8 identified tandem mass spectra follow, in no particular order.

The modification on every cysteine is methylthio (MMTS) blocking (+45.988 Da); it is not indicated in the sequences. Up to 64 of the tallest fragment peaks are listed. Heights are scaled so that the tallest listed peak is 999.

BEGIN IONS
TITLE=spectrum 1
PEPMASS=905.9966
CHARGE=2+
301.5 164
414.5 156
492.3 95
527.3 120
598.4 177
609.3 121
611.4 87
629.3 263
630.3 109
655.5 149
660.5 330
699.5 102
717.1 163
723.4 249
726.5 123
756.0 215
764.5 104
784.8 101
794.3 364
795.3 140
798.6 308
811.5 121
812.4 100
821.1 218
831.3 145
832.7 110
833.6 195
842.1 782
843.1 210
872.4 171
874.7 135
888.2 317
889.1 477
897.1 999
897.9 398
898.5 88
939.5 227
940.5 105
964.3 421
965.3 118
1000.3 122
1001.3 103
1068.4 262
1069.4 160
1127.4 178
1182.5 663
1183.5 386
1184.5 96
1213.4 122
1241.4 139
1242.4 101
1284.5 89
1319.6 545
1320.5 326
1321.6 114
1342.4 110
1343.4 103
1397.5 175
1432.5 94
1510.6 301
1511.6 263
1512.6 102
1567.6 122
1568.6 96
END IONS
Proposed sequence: KSYLHNEQNVALLGPK (0.99)
Molecular formula: C81H131N23O24
Bond coverage: 13 of 15
Annotation: y5 527.3, y6 598.4, y8 811.5, y9 939.5, y10 1068.4, y11 1182.5, y12 1319.6, y12^2+ 660.5, y13 1432.5, y13^2+ 717.1, y14^2+ 798.6, y15^2+ 842.1, b4 492.3, b5 629.3, b7 872.4, b8 1000.3, b10 1213.4, b11 1284.5, b12 1397.5, b12^2+ 699.5, b13 1510.6, b13^2+ 756.0, b14 1567.6, b5-H2O 611.4, precursor-H2O^2+ 897.1, precursor-NH3^2+ 897.9, b5 isotope 630.3, y9 isotope 940.5, y10 isotope 1069.4, y11 isotope 1183.5, y12 isotope 1320.5, b13 isotope 1511.6, b14 isotope 1568.6

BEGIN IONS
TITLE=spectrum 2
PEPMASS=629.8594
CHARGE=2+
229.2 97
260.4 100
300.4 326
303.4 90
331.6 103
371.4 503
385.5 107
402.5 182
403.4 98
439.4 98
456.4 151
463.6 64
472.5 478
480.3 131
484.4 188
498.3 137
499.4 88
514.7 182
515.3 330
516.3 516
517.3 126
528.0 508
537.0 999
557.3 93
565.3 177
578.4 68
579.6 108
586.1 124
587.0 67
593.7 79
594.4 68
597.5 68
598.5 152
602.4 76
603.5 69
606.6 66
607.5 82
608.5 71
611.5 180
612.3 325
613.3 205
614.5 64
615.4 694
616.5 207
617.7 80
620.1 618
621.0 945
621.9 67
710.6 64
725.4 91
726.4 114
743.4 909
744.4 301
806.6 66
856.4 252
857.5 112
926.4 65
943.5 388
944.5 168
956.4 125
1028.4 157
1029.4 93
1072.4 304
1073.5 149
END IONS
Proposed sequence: SVESLQVNVKR (0.99)
Molecular formula: C53H95N17O18
Bond coverage: 7 of 10
Annotation: y2 303.4, y3 402.5, y5 615.4, y6 743.4, y7 856.4, y8 943.5, y8^2+ 472.5, y9 1072.4, y9^2+ 537.0, b9 956.4, y5-H2O 597.5, y8-NH3 926.4, b7-H2O 725.4, y4-H2O or b5-H2O 498.3, y4 or b5 516.3, b7-NH3 or y6-NH3 726.4, precursor-H2O^2+ 621.0, y5 isotope 616.5, y6 isotope 744.4, y8 isotope 944.5, y9 isotope 1073.5

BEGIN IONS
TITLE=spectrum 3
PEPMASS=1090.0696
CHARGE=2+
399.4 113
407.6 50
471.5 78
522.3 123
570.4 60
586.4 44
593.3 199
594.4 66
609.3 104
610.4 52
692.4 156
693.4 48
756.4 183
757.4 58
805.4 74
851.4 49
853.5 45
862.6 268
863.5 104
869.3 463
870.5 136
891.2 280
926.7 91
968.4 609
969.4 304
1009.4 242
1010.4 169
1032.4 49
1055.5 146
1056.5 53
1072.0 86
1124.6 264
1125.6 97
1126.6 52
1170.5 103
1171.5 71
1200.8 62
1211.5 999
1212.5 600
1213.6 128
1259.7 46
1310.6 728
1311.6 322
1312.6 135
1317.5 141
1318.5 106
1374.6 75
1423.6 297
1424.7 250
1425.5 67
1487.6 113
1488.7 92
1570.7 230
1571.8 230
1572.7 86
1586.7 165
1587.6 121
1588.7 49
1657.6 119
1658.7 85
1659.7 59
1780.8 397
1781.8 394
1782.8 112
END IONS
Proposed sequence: DPDAPIFLVSDFGLVADLFK (0.99)
Molecular formula: C104H155N21O30
Bond coverage: 14 of 19
Annotation: y4 522.3, y5 593.3, y6 692.4, y7 805.4, y9 1009.4, y10 1124.6, y11 1211.5, y12 1310.6, y13 1423.6, y14 1570.7, y16 1780.8, y16^2+ 891.2, y17^2+ 926.7, y19^2+ 1032.4, b6 609.3, b7 756.4, b8 869.3, b9 968.4, b10 1055.5, b11 1170.5, b12 1317.5, b13 1374.6, b14 1487.6, b15 1586.7, b16 1657.6, b8-H2O 851.4, y5 isotope 594.4, b6 isotope 610.4, y6 isotope 693.4, b7 isotope 757.4, b8 isotope 870.5, b9 isotope 969.4, y9 isotope 1010.4, b10 isotope 1056.5, y10 isotope 1125.6, b11 isotope 1171.5, y11 isotope 1212.5, y12 isotope 1311.6, b12 isotope 1318.5, y13 isotope 1424.7, b14 isotope 1488.7, y14 isotope 1571.8, b15 isotope 1587.6, b16 isotope 1658.7, y16 isotope 1781.8

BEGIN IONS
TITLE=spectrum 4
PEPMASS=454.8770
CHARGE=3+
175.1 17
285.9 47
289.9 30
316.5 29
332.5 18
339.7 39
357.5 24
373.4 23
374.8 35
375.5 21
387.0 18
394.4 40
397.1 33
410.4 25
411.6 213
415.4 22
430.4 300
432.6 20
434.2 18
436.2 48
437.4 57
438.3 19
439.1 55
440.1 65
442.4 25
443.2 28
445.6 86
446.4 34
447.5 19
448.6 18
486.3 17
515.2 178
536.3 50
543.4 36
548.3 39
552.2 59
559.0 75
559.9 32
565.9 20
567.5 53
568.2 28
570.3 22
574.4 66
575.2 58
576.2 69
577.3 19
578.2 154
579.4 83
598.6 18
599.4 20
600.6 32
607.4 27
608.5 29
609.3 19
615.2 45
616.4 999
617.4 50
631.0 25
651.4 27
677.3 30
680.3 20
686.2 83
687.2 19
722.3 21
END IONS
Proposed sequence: MPQEEAVYHMK (0.99)
Molecular formula: C59H91N15O18S2
Bond coverage: 4 of 10
Annotation: y4 578.2, y5 677.3, y10^2+ 616.4, y10^3+ 411.6, b5 615.2, b6 686.2, y7-H2O^2+ 430.4, b6 isotope 687.2

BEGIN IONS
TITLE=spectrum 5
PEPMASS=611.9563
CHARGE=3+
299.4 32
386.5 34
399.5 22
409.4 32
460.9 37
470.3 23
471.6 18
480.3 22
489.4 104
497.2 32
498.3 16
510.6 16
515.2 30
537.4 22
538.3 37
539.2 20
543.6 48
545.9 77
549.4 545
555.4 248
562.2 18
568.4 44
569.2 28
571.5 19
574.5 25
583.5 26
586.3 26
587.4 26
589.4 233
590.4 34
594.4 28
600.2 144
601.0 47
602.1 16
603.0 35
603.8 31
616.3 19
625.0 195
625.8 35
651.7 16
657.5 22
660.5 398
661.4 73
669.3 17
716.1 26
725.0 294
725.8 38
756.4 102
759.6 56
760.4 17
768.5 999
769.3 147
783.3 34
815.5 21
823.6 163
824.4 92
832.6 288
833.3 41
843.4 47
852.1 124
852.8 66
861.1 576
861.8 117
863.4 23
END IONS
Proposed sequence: LGQSEAASLGHNMEAYR (0.99)
Molecular formula: C76H120N24O27S
Bond coverage: 11 of 16
Annotation: y4 538.3, y6 783.3, y8^2+ 489.4, y9^2+ 545.9, y10^2+ 589.4, y11^2+ 625.0, y12^2+ 660.5, y13^2+ 725.0, y14^2+ 768.5, y15^2+ 832.6, y15^3+ 555.4, y16^2+ 861.1, b5 515.2, b6 586.3, y15-H2O^2+ 823.6, y15-H2O^3+ 549.4, y16-H2O^2+ 852.1, b5-H2O 497.2

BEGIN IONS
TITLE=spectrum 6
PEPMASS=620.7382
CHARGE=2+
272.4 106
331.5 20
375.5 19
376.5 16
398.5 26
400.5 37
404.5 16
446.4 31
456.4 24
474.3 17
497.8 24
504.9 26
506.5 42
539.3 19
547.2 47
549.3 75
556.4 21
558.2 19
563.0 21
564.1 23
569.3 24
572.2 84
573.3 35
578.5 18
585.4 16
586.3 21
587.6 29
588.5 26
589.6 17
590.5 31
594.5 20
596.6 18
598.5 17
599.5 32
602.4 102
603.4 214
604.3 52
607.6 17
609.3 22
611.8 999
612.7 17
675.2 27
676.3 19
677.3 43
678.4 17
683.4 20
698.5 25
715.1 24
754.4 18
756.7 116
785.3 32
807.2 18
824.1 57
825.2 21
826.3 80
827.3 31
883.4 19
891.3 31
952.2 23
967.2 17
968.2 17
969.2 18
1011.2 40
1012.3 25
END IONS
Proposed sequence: QTGQCQCQPR (0.99)
Molecular formula: C45H77N17O16S4
Bond coverage: 4 of 9
Annotation: y2 272.4, y4 549.3, y5 677.3, y6 826.3, b5 564.1, b5-NH3 547.2, b6-NH3 675.2, precursor-H2O^2+ 611.8, y5 isotope 678.4, y6 isotope 827.3

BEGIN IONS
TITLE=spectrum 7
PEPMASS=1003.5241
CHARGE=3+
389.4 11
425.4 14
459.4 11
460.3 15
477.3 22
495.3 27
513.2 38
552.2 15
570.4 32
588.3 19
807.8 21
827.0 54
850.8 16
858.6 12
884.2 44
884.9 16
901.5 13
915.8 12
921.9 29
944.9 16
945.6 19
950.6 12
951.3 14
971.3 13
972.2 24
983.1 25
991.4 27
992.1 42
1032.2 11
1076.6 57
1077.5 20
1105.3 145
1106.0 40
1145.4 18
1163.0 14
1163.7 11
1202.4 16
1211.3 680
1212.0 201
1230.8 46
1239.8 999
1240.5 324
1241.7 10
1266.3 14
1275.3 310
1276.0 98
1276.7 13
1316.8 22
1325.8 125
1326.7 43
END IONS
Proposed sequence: SASLTAGPDGPILLQDITLIDELTHFDR (0.90)
Molecular formula: C133H214N34O45
Bond coverage: 7 of 27
Annotation: y18^2+ 1076.6, y19^2+ 1105.3, y21^2+ 1211.3, y21^3+ 807.8, y22^2+ 1239.8, y22^3+ 827.0, y23^2+ 1275.3, y24^2+ 1325.8, y24^3+ 884.2, y25^3+ 921.9, y22-H2O^2+ 1230.8, y24-H2O^2+ 1316.8, b6-H2O 513.2, b7-H2O 570.4

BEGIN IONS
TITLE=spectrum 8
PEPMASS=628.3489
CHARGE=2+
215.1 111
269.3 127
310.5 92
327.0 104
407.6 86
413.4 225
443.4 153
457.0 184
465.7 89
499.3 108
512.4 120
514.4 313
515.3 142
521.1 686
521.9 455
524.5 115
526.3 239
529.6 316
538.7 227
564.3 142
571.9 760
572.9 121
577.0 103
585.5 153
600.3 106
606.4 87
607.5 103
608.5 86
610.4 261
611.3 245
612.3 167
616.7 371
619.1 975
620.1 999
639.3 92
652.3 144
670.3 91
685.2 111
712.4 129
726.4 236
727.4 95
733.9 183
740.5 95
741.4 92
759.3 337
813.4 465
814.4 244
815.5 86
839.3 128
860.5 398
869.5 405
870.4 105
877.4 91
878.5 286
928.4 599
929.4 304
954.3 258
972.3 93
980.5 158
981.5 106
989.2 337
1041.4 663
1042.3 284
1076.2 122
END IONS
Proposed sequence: ITIDSSIIHEK (0.99)
Molecular formula: C55H94N14O19
Bond coverage: 8 of 10
Annotation: y4 526.3, y5 639.3, y6 726.4, y7 813.4, y8 928.4, y9 1041.4, y9^2+ 521.1, y10^2+ 571.9, b2 215.1, b9 980.5, b7-H2O 712.4, precursor-H2O^2+ 619.1, y6 isotope 727.4, y7 isotope 814.4, y8 isotope 929.4, b9 isotope 981.5, y9 isotope 1042.3

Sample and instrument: Source organism: Bemisia tabaci. Adults ground in liquid nitrogen, TCA-acetone precipitation, urea solubilisation, DTT reduction, MMTS blocking, trypsin digestion, SPE desalting; nanoLC C18 on LTQ Orbitrap Velos, top-10 DDA, triplicate injections with blanks. Experimental condition: material: whole adult insects; medium: cotton seedlings. The peptides result from digestion with trypsin. The mass spectrometer used for acquisition was LTQ Orbitrap Velos. The fragment scans are low resolution (about ±0.5 m/z).